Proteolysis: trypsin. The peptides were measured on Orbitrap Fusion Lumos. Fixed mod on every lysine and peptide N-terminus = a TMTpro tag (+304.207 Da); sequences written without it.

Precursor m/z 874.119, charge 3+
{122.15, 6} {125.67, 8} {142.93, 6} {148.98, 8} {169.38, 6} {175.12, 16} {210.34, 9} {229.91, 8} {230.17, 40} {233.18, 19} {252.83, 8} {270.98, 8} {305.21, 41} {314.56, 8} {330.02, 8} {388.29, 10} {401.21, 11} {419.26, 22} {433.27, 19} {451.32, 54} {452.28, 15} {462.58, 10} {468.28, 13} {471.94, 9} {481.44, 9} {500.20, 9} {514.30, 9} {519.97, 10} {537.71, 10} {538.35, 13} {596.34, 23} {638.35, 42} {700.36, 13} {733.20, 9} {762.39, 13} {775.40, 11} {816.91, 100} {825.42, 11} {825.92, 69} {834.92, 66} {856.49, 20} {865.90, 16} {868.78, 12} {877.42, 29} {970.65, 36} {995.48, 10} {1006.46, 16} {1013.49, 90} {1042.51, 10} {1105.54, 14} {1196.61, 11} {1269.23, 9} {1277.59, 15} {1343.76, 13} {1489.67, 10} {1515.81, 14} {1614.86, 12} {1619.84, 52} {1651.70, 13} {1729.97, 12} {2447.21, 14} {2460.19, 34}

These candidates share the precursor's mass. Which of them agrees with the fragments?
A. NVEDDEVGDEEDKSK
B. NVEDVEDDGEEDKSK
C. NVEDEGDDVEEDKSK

A.

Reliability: almost certain
Fragment assignments: y1 451.32, whole tag 305.21, y3 970.65, b5 877.42, b1 419.26, b6 1006.46, b9 1277.59, y8 1515.81, b7 1105.54, b4 762.39, y2 538.35, y6 1343.76, y9 1614.86